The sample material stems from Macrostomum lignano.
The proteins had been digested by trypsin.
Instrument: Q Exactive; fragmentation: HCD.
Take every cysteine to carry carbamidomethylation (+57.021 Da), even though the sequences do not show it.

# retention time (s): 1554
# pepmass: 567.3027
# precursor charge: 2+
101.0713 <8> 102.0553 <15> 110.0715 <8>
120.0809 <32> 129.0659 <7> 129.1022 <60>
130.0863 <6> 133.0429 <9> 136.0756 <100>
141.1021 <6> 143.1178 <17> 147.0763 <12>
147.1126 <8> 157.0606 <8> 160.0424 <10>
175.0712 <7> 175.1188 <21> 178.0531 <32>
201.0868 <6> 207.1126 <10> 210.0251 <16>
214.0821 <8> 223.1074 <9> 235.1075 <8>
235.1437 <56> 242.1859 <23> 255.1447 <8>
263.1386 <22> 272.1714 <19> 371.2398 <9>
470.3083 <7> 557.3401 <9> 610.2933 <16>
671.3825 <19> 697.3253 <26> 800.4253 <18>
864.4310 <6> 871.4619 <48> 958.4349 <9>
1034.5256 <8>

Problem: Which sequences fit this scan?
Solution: VYAENSVVPR 99%

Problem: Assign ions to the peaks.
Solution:
  175.12 y1
  272.17 y2
  371.24 y3
  470.31 y4
  557.34 y5
  671.38 y6
  800.43 y7
  871.46 y8
  1034.53 y9
  263.14 b2
  255.14 y2-NH3
  235.14 a2
  201.09 internal AE
  207.11 internal YA-CO
  235.11 internal YA
  102.06 imm(E)
  136.08 imm(Y)

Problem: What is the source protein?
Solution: VWFD domain-containing protein (BOX15_Mlig026350g1, A0A267GUZ7), residues 1060 to 1069; the same sequence is also encoded elsewhere (other genes: 3).

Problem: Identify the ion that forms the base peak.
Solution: Ion: imm(Y). m/z: 136.0756. Corresponds to the immonium ion of tyrosine.

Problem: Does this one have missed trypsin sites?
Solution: Missed sites: 0.

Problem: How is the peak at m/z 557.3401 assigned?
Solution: m/z 557.3401 is labelled y5, which refers to the last 5 residues (SVVPR), charge 1+.